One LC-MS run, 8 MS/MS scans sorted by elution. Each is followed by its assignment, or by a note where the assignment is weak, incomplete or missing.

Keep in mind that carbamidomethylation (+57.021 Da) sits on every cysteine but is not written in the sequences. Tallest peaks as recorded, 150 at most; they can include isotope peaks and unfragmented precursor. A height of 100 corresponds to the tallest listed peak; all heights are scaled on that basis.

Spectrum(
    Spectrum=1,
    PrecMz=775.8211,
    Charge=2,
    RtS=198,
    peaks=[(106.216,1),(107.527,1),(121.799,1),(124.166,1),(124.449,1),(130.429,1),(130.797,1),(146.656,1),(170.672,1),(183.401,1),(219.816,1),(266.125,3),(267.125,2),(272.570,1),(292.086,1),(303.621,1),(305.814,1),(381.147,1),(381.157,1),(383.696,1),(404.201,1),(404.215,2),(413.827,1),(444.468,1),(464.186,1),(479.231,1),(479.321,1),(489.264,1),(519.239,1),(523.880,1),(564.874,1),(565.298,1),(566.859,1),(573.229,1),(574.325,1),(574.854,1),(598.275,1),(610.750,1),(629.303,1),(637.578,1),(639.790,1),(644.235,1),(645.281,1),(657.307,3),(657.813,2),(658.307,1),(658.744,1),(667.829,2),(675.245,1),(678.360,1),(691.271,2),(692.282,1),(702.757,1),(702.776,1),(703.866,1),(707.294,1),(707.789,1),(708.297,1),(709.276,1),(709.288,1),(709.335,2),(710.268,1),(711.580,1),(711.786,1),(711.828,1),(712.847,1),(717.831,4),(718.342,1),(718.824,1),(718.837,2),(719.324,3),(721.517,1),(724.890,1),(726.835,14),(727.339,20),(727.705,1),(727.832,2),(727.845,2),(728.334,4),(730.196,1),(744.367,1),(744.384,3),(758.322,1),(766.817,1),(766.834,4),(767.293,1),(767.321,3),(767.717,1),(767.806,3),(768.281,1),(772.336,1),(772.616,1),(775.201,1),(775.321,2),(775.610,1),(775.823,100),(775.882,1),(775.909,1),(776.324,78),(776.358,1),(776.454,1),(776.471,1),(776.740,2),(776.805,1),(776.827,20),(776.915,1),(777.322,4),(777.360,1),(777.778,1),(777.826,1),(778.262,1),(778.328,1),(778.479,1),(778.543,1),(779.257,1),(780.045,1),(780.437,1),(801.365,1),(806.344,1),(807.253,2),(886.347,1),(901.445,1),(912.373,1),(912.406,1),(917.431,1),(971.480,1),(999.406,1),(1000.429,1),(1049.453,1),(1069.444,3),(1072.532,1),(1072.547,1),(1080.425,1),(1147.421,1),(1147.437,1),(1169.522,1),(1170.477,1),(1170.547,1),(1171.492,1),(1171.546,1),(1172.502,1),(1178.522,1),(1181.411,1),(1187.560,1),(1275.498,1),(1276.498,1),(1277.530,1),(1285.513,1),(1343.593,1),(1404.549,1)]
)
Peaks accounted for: 404.22: y3, 519.24: y4, 744.38: y6, 1069.44: y9, 1170.48: y10, 1285.51: y11, 707.29: y12++, 266.13: b2, 381.15: b3, 807.25: b7, 1147.44: b10, 1275.50: b11, 1404.55: b12, 702.78: b12++, 971.48: y9-H3PO4, 1072.53: y10-H3PO4, 1187.56: y11-H3PO4, 464.19: b4-H2O, 709.29: b7-H3PO4, 806.34: b8-H3PO4, 1049.45: b10-H3PO4, 726.84: precursor-H3PO4++, 766.82: precursor-H2O++, 767.32: precursor-NH3++, 775.82: precursor++, 707.79: y12++ M+1, 708.30: y12++ M+2, 727.34: precursor-H3PO4++ M+1, 727.85: precursor-H3PO4++ M+2, 776.32: precursor++ M+1, 1276.50: b11 M+1
Interpretation: HQDTASS(ph)PKDQEK
Probability correct: 55%
Runners-up: HQDTAS(ph)SPKDQEK, 25%; HQDT(ph)ASSPKDQEK, 15%
These differ only in where the modification sits.
Source protein: Rho GTPase-activating protein 12 (ARHGAP12, Q8IWW6); Neutral mass: 1549.628 Da

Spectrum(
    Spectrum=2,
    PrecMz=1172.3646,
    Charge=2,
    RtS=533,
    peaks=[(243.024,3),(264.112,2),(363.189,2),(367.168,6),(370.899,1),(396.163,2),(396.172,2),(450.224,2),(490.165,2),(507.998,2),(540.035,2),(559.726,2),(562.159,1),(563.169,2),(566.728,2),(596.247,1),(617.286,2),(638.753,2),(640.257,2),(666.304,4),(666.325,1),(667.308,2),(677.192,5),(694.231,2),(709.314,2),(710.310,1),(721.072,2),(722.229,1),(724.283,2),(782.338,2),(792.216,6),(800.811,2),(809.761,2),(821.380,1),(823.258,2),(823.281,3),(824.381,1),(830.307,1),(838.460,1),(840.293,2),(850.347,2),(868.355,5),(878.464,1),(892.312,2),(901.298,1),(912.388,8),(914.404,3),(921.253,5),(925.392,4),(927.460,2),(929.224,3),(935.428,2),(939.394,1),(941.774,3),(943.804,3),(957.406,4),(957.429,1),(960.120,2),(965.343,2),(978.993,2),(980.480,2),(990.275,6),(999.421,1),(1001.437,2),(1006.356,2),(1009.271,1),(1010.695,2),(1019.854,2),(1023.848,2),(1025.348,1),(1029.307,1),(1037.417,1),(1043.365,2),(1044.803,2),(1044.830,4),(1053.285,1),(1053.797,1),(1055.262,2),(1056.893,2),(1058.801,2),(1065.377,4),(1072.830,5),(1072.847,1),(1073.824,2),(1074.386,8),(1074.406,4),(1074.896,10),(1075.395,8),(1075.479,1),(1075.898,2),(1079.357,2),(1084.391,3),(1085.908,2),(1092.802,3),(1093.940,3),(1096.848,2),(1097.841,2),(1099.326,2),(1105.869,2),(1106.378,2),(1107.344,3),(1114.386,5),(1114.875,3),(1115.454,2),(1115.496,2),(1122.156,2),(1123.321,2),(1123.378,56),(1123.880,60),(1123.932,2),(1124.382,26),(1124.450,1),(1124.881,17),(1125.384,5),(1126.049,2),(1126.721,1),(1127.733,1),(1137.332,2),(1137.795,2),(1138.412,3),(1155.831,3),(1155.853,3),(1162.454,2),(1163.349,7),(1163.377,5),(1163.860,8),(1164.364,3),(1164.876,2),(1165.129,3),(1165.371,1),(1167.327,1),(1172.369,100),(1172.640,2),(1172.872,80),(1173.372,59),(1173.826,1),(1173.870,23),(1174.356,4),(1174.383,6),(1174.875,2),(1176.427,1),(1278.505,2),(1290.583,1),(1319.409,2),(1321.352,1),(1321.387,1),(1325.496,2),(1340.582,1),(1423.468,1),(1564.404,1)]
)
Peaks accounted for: 450.22: y4, 666.30: y6, 868.36: y8, 925.39: y9, 1423.47: y13, 562.16: b5, 677.19: b6, 792.22: b7, 921.25: b8, 1123.32: b10, 850.35: y8-H2O, 1037.42: y10-NH3, 1319.41: y12-NH3, 1325.50: y13-H3PO4, 694.23: b7-H3PO4, 823.28: b8-H3PO4, 990.28: b9-H2O, 1025.35: b10-H3PO4, 1321.39: b12-H3PO4, 1123.38: precursor-H3PO4++, 1163.38: precursor-H2O++, 1172.37: precursor++, 667.31: y6 M+1, 1123.88: precursor-H3PO4++ M+1, 1124.38: precursor-H3PO4++ M+2, 1124.88: precursor-H3PO4++ M+3, 1172.87: precursor++ M+1, 1173.37: precursor++ M+2, 1173.87: precursor++ M+3
Interpretation: AEGHS(ph)DDESDS(ph)EGSDSESTSR
Probability correct: 60%
Runners-up: AEGHS(ph)DDES(ph)DSEGSDSESTSR, 30%
These differ only in where the modification sits.
Source protein: Serine/threonine-protein kinase 26 (STK26, Q9P289); Neutral mass: 2342.715 Da

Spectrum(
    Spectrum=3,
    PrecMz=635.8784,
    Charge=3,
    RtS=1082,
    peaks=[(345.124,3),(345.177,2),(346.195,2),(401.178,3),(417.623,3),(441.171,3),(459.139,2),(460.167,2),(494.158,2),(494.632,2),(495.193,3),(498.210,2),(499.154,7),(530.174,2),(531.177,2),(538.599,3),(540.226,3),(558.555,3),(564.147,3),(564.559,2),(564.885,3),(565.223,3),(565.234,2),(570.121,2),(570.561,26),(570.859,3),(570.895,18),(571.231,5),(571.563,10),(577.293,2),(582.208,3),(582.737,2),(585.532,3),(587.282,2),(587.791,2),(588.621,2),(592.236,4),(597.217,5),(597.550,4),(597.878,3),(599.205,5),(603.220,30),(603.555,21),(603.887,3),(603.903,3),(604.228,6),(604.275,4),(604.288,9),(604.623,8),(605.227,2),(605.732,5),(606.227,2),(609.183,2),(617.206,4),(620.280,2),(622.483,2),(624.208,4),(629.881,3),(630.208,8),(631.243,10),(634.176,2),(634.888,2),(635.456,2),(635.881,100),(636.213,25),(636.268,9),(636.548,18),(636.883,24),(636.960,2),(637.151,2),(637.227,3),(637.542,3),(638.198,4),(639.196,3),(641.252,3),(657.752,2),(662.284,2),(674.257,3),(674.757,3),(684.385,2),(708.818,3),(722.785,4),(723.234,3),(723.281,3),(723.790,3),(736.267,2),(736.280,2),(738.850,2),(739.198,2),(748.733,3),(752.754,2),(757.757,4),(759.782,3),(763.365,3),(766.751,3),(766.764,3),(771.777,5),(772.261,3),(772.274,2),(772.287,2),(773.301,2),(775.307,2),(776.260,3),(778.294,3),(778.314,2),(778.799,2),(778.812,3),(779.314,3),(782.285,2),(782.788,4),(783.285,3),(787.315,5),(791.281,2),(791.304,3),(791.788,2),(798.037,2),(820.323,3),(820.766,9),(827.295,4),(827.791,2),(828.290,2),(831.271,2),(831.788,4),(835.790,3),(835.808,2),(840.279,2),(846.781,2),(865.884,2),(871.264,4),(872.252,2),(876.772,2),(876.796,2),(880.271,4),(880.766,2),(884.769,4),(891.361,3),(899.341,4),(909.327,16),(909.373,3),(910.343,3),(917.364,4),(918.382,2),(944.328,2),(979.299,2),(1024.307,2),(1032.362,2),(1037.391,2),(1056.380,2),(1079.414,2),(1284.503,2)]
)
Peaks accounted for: 417.62: y6++, 499.15: y7++, 638.20: y9++, 820.77: y12++, 631.24: b5, 909.33: b7, 880.27: b13++, 345.18: y3-H3PO4, 599.21: y5-H3PO4, 736.27: y6-H3PO4, 771.78: y12-H3PO4++, 498.21: b4-H2O, 723.23: b11-H2O++, 766.75: b12-H3PO4++, 831.27: b13-H3PO4++, 871.26: b13-H2O++, 603.22: precursor-H3PO4+++, 629.88: precursor-H2O+++, 630.21: precursor-NH3+++, 635.88: precursor+++, 603.56: precursor-H3PO4+++ M+1, 603.89: precursor-H3PO4+++ M+2, 636.21: precursor+++ M+1, 636.55: precursor+++ M+2, 636.88: precursor+++ M+3, 772.27: y12-H3PO4++ M+1, 880.77: b13++ M+1
Interpretation: HQYSDYDYHS(ph)SS(ph)EK
Probability correct: 35%
Runners-up: HQYSDYDYHSS(ph)S(ph)EK, 35%; HQYSDYDYHS(ph)S(ph)SEK, 25%
These differ only in where the modification sits.
Source protein: Tight junction protein 2 (TJP2, Q9UDY2); Neutral mass: 1904.613 Da

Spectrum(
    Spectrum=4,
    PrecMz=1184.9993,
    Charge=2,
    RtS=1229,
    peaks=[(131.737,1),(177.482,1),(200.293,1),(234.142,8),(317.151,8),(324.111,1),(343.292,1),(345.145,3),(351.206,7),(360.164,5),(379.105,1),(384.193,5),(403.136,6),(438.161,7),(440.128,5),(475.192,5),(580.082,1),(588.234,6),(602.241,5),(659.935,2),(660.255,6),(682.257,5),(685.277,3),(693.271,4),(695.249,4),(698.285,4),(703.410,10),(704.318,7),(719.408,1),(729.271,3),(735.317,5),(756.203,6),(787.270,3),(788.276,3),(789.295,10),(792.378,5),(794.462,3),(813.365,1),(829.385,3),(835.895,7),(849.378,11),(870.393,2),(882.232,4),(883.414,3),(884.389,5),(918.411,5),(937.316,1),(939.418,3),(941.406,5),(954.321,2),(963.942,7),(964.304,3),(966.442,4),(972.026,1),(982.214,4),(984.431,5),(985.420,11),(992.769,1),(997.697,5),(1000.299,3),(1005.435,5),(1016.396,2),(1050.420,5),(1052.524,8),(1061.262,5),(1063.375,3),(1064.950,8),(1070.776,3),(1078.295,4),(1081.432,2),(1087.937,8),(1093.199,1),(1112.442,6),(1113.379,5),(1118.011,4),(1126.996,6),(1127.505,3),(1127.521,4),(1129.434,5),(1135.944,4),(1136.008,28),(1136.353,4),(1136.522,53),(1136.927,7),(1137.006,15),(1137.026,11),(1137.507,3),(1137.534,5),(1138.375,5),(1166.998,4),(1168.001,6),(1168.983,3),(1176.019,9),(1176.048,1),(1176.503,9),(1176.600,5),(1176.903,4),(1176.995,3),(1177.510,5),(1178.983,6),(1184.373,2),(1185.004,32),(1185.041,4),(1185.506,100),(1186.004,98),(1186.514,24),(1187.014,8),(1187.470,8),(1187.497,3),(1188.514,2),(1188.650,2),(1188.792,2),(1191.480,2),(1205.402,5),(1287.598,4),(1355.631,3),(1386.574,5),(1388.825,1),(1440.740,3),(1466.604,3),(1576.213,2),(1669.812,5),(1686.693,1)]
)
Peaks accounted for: 234.14: y2, 792.38: y7, 1016.40: y9, 884.39: y17++, 345.15: b4, 602.24: b6, 984.43: b10, 704.32: y6-NH3, 918.41: y9-H3PO4, 1287.60: y13-H3PO4, 1669.81: y17-H3PO4, 939.42: y18-H2O++, 963.94: y19-H3PO4++, 1136.01: precursor-H3PO4++, 1176.02: precursor-H2O++, 1176.50: precursor-NH3++, 1177.00: precursor-NH3++ M+1
Interpretation: SGAEEQGPIDGPSKS(ph)GAEEQTSK
Probability correct: 60%
Runners-up: SGAEEQGPIDGPSKSGAEEQT(ph)SK, 20%; SGAEEQGPIDGPSKSGAEEQTS(ph)K, 5%
These differ only in where the modification sits.
Source protein: Trans-Golgi network integral membrane protein 2 (TGOLN2, O43493); Neutral mass: 2367.984 Da

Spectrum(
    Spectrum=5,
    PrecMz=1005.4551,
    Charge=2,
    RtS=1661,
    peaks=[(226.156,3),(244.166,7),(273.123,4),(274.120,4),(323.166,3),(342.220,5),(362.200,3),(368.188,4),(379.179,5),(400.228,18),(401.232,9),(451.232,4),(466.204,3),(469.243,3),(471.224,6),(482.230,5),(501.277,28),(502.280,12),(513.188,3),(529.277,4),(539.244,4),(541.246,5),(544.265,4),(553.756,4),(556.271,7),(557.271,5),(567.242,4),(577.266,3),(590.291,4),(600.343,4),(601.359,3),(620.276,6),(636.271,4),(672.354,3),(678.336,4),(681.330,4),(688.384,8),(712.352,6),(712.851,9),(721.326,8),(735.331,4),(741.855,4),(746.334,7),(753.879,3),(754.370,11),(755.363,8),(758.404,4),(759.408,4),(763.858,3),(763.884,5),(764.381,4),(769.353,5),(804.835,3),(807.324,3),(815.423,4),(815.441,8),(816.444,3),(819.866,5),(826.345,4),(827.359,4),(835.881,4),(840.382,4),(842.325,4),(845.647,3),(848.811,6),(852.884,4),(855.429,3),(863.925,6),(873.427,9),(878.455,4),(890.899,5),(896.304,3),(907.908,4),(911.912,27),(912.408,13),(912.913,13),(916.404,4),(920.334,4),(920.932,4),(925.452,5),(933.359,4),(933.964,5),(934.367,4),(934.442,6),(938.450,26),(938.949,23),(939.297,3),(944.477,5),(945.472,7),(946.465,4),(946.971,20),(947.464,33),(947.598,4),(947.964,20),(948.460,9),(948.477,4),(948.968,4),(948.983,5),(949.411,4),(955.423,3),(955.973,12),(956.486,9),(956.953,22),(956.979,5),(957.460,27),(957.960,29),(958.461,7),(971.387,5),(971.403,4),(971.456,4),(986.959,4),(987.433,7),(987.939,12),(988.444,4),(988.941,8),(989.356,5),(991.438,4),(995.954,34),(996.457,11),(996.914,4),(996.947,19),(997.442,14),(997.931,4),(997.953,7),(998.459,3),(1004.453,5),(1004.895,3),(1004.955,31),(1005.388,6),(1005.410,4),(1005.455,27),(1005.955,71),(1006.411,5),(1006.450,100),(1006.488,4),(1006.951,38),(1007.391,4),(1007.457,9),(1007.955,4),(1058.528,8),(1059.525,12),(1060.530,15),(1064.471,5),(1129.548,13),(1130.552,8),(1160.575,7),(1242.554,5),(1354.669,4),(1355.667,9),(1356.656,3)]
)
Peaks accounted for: 244.17: y2, 920.33: b9, 1007.39: b10, 840.38: b17++, 226.16: y2-H2O, 672.35: y7-NH3, 758.40: y8-H2O, 873.43: y9-NH3, 1160.58: y12-NH3, 636.27: b7-H3PO4, 735.33: b8-H3PO4, 989.36: b10-H2O, 956.49: precursor-H3PO4++, 759.41: y8-H2O M+1, 956.98: precursor-H3PO4++ M+1
Interpretation: S(ph)TPSHGSVSSLNSTGSLSPK
Probability correct: 40%
Runners-up: STPSHGSVSSLNSTGSLS(ph)PK, 30%; STPSHGSVSSLNSTGS(ph)LSPK, 5%
These differ only in where the modification sits.
Neutral mass: 2008.896 Da

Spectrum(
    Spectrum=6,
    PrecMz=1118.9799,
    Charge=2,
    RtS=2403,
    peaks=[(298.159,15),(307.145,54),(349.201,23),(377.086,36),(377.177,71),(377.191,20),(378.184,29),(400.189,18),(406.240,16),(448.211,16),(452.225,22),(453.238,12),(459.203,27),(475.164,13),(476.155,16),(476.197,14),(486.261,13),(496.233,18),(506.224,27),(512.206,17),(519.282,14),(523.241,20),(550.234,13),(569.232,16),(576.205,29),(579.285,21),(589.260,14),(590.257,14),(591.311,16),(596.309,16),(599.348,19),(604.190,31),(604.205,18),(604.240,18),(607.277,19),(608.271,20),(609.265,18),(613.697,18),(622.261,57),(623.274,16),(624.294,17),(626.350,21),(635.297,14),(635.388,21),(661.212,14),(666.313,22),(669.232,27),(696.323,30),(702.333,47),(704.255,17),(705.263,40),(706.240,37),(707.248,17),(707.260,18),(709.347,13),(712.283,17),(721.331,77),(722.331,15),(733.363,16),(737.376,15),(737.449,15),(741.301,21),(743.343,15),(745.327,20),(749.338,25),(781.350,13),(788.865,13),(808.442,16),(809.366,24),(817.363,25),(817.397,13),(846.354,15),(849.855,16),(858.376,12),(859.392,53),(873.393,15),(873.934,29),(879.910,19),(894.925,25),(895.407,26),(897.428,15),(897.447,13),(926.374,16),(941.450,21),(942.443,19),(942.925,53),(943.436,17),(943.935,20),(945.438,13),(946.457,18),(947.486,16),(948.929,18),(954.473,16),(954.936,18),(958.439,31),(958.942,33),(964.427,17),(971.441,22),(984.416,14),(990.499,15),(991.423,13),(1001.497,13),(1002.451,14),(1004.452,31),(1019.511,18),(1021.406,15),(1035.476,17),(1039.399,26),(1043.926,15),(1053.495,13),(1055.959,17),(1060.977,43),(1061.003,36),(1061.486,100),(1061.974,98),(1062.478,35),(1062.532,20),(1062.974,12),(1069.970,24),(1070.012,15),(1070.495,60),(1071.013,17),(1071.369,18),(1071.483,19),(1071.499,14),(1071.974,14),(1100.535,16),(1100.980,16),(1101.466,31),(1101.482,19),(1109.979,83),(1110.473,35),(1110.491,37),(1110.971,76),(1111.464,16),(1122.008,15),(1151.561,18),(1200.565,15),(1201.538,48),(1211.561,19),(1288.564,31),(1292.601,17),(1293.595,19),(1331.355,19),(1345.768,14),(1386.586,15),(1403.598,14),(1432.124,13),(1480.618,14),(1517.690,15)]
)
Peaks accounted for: 307.15: y2, 622.26: y4, 721.33: y5, 858.38: y6, 945.44: y7, 1002.45: y8, 1200.57: y10, 873.39: y15++, 476.20: y3-NH3, 984.42: y8-H2O, 635.30: y11-H2O++, 749.34: y13-H2O++, 475.16: b4-NH3, 604.21: b5-NH3, 624.29: b6-H3PO4, 704.26: b6-H2O, 705.26: b6-NH3, 737.38: b7-H3PO4, 817.36: b7-H2O, 1070.01: precursor-H3PO4++, 1109.98: precursor-H2O++, 722.33: y5 M+1, 1110.47: precursor-H2O++ M+1, 1110.49: precursor-H2O++ M+1, 1110.97: precursor-H2O++ M+2, 1111.46: precursor-H2O++ M+3
Interpretation: QPS(ph)VETLDSPTGSHVEWCK
Probability correct: 80%
Runners-up: QPSVETLDS(ph)PTGSHVEWCK, 5%
These differ only in where the modification sits.
Source protein: Phosphatidylinositol-3-phosphate phosphatase MTMR1 (MTMR1, Q13613); Neutral mass: 2235.945 Da

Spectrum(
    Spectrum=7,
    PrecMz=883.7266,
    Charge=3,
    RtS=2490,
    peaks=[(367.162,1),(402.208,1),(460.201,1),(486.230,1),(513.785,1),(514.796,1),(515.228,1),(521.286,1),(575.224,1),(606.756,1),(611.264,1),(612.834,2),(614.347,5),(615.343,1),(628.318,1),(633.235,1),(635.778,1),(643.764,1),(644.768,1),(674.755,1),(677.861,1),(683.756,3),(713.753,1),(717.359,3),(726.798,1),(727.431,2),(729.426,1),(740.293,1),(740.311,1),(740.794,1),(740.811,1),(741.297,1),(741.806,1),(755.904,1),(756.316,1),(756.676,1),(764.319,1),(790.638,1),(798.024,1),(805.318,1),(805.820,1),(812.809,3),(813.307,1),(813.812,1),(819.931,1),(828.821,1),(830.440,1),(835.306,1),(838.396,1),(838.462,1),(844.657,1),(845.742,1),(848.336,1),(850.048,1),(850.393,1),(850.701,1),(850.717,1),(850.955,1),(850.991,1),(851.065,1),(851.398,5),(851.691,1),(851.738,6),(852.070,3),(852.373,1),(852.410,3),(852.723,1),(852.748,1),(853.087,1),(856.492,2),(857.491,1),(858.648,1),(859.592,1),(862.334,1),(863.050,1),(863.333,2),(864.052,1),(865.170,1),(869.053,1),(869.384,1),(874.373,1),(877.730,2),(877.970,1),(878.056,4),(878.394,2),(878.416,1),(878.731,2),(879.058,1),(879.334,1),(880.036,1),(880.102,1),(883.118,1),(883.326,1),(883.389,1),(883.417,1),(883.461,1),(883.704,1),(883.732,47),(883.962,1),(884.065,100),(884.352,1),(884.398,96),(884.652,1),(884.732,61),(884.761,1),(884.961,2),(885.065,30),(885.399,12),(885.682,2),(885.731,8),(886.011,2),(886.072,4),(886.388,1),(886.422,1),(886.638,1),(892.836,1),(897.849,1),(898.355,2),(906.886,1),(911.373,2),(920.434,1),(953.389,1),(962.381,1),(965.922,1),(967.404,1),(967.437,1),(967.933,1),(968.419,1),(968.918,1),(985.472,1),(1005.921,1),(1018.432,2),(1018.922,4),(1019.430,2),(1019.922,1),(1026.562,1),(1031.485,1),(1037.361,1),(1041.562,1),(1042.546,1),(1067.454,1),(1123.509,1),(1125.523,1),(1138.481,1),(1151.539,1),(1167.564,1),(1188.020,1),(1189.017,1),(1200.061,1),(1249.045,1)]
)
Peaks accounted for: 614.35: y5, 727.43: y6, 1041.56: y9, 521.29: y9++, 683.76: b11++, 740.31: b12++, 862.33: b14++, 897.85: b15++, 1018.43: b17++, 1123.51: b19++, 1188.02: b20++, 838.46: y7-NH3, 674.76: b11-H2O++, 953.39: b16-NH3++, 851.07: precursor-H3PO4+++, 877.73: precursor-H2O+++, 883.73: precursor+++, 740.81: b12++ M+1, 884.07: precursor+++ M+1, 884.40: precursor+++ M+2, 884.73: precursor+++ M+3
Interpretation: T(ph)PEEMKHSQSMIEDAQLPLEQK
Probability correct: 65%
Runners-up: TPEEMKHSQS(ph)MIEDAQLPLEQK, 20%; TPEEMKHS(ph)QSMIEDAQLPLEQK, 5%
These differ only in where the modification sits.
Source protein: Ras GTPase-activating-like protein IQGAP2 (IQGAP2, Q13576); Neutral mass: 2648.158 Da

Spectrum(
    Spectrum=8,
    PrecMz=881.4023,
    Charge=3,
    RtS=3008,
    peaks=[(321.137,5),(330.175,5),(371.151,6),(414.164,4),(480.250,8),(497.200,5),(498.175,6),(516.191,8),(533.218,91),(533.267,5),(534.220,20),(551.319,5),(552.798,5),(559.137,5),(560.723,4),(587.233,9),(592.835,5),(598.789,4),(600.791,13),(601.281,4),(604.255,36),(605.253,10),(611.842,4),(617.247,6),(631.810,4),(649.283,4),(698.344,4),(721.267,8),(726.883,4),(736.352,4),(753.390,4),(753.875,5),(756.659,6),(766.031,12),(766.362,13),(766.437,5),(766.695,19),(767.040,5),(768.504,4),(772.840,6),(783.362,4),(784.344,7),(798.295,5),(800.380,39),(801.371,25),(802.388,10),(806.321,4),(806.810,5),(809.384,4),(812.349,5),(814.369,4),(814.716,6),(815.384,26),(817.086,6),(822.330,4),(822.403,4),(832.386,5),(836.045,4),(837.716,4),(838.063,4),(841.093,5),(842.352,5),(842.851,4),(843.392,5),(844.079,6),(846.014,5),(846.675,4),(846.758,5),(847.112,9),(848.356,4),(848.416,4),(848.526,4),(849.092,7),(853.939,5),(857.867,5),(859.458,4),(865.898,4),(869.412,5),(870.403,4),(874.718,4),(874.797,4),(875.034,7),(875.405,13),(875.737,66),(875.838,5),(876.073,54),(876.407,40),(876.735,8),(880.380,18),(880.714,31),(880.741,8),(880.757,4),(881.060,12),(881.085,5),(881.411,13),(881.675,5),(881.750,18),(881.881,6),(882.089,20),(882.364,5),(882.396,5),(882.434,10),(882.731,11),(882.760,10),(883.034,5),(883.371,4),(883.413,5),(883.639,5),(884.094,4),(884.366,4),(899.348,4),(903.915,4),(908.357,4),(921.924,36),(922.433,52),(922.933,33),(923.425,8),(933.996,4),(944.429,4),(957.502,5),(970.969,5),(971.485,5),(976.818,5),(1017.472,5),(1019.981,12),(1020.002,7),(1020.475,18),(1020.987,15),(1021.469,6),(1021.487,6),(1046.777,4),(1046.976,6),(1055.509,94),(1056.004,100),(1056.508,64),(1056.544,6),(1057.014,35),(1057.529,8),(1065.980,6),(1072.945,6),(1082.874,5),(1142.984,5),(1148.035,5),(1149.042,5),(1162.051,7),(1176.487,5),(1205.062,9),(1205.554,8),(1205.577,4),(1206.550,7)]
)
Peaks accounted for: 321.14: y3, 533.22: y5, 604.26: y6, 800.38: y8, 908.36: b8, 560.72: b10++, 921.92: b16++, 1019.98: b18++, 1055.51: b19++, 1205.06: b22++, 516.19: y5-NH3, 587.23: y6-NH3, 598.79: y11-NH3++, 753.39: y14-NH3++, 1046.98: b19-NH3++, 875.41: precursor-H2O+++, 875.74: precursor-NH3+++, 881.41: precursor+++, 371.15: int. APDS, 534.22: y5 M+1, 605.25: y6 M+1, 876.07: precursor-NH3+++ M+1, 876.41: precursor-NH3+++ M+2, 876.74: precursor-NH3+++ M+3, 881.75: precursor+++ M+1, 882.09: precursor+++ M+2, 922.43: b16++ M+1, 922.93: b16++ M+2, 1020.48: b18++ M+1, 1056.00: b19++ M+1, 1056.51: b19++ M+2, 1057.01: b19++ M+3, 1205.55: b22++ M+1
Interpretation: RGQSPQSS(ph)PDLPVHYIPVAPDSNT
Probability correct: 55%
Runners-up: RGQS(ph)PQSSPDLPVHYIPVAPDSNT, 15%; RGQSPQS(ph)SPDLPVHYIPVAPDSNT, 15%
These differ only in where the modification sits.
Source protein: C-X-C motif chemokine 16 (CXCL16, Q9H2A7); Neutral mass: 2641.185 Da

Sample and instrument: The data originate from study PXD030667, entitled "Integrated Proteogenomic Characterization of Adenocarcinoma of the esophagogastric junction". The sample analysed here came from Homo sapiens. The peptides come from proteins digested with trypsin. Tandem mass spectra were obtained on autoflex.